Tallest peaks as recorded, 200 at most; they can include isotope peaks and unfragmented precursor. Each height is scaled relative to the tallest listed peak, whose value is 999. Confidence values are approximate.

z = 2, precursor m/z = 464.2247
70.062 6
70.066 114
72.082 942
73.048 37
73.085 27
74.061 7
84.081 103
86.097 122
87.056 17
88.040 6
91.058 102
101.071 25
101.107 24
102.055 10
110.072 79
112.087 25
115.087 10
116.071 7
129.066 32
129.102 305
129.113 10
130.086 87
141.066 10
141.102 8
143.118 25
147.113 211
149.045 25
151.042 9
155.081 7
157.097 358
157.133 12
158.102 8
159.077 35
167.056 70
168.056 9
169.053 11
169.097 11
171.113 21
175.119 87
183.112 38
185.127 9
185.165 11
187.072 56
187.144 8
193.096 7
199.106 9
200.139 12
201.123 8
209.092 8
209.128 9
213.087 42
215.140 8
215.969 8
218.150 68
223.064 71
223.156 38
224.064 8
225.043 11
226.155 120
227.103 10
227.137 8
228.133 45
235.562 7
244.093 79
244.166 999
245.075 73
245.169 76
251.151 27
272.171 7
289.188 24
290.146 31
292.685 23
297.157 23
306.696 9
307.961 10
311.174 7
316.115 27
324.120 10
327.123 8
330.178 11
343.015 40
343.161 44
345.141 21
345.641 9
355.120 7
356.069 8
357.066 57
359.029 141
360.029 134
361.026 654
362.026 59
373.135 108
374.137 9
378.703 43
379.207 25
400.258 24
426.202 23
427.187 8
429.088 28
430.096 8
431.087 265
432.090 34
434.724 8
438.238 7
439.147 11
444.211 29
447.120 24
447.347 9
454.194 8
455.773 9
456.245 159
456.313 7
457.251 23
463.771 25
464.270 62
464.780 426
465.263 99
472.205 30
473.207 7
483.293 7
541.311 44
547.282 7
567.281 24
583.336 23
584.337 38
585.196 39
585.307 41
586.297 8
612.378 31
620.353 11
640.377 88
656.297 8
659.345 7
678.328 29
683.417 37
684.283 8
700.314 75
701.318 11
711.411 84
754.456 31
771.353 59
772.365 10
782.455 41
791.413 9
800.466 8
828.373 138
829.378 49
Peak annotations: 147.113 [y1 +K], 244.166 [y2 +P], 456.245 [y4 +PD], 700.314 [y6 +DE], 771.353 [y7 +A], 828.373 [y8 +G], 157.097 [b2 +VG], 228.133 [b3 +A], 343.161 [b4 +D], 472.205 [b5 +E], 684.283 [b7 +PD], 130.086 [y1-NH3], 226.155 [y2-H2O], 227.137 [y2-NH3], 438.238 [y4-H2O], 567.281 [y5-H2O], 454.194 [b5-H2O], 129.102 [a2], 200.139 [a3], 444.211 [a5], 101.071 [internal GA-CO], 129.066 [internal GA], 159.077 [internal AD-CO], 187.072 [internal AD], 199.106 [internal EP-CO], 209.092 [internal EP-H2O], 213.087 [internal PD], 227.103 [internal EP], 244.093 [internal GAD], 245.075 [internal DE], 316.115 [internal ADE], 373.135 [internal GADE], 70.066 [immonium P], 72.082 [immonium V], 84.081 [immonium K-NH3], 88.040 [immonium D], 101.107 [immonium K], 102.055 [immonium E], 73.085 [immonium V+i], 158.102 [b2+i], 245.169 [y2+i], 374.137 [internal GADE+i], 457.251 [y4+i], 473.207 [b5+i], 701.318 [y6+i], 829.378 [y8+i]
ID: VGADEPDPK (confident)
Calculated monoisotopic mass: 926.4345 Da
Bonds covered: 7 of 8
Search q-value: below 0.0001
Source protein: tRNA adenosine deaminase-associated protein (FRAAL0636, Q0RSZ3)
Protein positions: 59-67
Order taken from the database: P6-D7
Probable second peptide in the scan: AREIAVAAK/2 at m/z 464.78, with 218.150 [y2], 289.188 [y3], 541.311 [b5], 640.377 [b6], 711.411 [b7], 782.455 [b8]

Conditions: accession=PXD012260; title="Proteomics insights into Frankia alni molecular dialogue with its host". The origin of the sample is Frankia alni ACN14a. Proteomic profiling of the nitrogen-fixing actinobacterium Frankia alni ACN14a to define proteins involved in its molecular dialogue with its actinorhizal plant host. Recorded for this sample: strain: ACN14a. Proteolysis: trypsin. Instrument for these spectra: Q Exactive.